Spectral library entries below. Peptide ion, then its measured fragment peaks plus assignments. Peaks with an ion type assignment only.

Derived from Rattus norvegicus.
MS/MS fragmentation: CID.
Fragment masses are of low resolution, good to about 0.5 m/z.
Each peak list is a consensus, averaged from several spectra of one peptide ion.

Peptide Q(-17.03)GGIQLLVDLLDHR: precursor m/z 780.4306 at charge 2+
310.90 29 a4
339.00 49 b4
427.10 11 y3
466.90 48 b5
580.10 100 b6
580.90 43 b6 13C
653.30 37 y5
654.40 10 y5 13C
693.00 31 b7 or b13^2
768.20 71 y6
769.20 16 y6 13C
867.30 54 y7
868.30 32 y7 13C
980.30 52 y8
981.30 35 y8 13C
1093.30 33 y9
1094.50 29 y9 13C
Est. probability: 99%

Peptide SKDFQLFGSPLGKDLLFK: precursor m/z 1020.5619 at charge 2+
520.40 36 y4
635.40 19 y5
719.30 34 b6
846.60 16 y15-H2O^2
848.50 15 b7-H2O
855.70 91 y15^2
866.40 54 b7
867.50 21 b7 13C
874.20 51 b16^2
905.30 17 b8-H2O
913.30 53 y16^2
923.50 18 b8
933.50 28 y8
992.40 40 b9-H2O
993.50 29 b9-H2O 13C
1010.50 39 b9
1011.70 46 precursor-H2O^2
1117.60 29 y10
1156.60 15 y11-H2O
1174.60 100 y11
1175.60 60 y11 13C
1220.50 23 b11
1321.70 86 y12
1322.70 51 y12 13C
1405.70 22 b13
1434.70 43 y13
1435.80 26 y13 13C
1502.80 15 b14-H2O
1520.70 49 b14
1521.60 32 b14 13C
1633.80 19 b15
1634.90 14 b15 13C
1746.90 41 b16
1747.90 32 b16 13C
Est. probability: 99%

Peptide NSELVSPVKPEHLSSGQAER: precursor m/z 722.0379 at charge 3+
313.20 2 b3-H2O
331.20 10 b3
426.20 5 b4-H2O
444.20 8 b4
492.80 5 y9^2
525.30 5 b5-H2O
560.30 6 y5
606.00 9 y11^2
647.30 10 y6
648.40 3 y6 13C
655.30 9 y18^3
659.60 21 b12^2
669.90 8 y12^2
710.30 12 b7-NH3
734.40 9 y7
735.40 3 y7 13C
768.20 46 y14^2
802.60 15 y15-H2O^2
811.70 100 y15^2
847.40 14 y8
848.50 5 y8 13C
861.20 65 y16^2
917.80 30 y17^2
982.30 13 y18^2
995.70 4 b19^2
1210.60 10 y11
1211.60 6 y11 13C
Est. probability: 99%

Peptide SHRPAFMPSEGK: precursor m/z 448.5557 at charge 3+
204.20 29 y2
225.20 9 b2
259.40 25 y5^2
348.90 30 b6^2
381.30 7 b3
414.40 100 b7^2
419.90 37 y11^3
482.40 7 y9^2
499.30 7 y5-H2O
506.40 4 b9^2
517.30 91 y5
518.30 23 y5 13C
549.40 5 b5
560.60 47 y10^2
571.00 98 b10^2
599.50 9 b11^2
629.00 4 y11^2
648.30 7 y6
649.40 3 y6 13C
696.40 28 b6
697.50 9 b6 13C
827.40 23 b7
828.40 11 b7 13C
Est. probability: 99%